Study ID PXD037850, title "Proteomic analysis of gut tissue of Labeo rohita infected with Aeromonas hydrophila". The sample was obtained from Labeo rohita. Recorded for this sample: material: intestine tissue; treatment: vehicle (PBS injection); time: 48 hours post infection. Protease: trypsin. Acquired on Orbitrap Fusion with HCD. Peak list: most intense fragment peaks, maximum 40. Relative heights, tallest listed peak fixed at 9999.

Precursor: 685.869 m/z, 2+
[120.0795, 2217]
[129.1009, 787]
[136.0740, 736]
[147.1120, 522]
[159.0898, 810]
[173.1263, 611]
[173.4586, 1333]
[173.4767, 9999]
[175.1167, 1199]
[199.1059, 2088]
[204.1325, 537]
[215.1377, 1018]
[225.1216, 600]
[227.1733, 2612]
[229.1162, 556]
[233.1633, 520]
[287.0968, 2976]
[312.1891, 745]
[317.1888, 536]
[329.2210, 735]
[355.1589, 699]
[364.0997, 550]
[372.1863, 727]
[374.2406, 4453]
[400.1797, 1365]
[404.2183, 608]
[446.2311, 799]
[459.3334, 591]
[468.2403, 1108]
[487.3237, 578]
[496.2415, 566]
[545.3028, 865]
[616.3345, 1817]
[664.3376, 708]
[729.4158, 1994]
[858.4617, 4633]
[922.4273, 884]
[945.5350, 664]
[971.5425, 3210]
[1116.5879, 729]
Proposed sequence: DGNLLELAVEAAR (confidence 0.99)
Modifications: none; Bond coverage: 9 of 12; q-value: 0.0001; From protein: Methylmalonyl-CoA mutase, mitochondrial (ROHU_023082, A0A498N3E3); Protein positions: 552-564; Measured neutral mass: 1369.723 Da; Order not shown by the fragments: D1-N3
Ions assigned: y1 +R (175.1167) | y3 +AA (317.1888) | y4 +E (446.2311) | y5 +V (545.3028) | y6 +A (616.3345) | y7 +L (729.4158) | y8 +E (858.4617) | y9 +L (971.5425) | b3 +DGN (287.0968) | b4 +L (400.1797) | b5-NH3 (496.2415) | a4 (372.1863)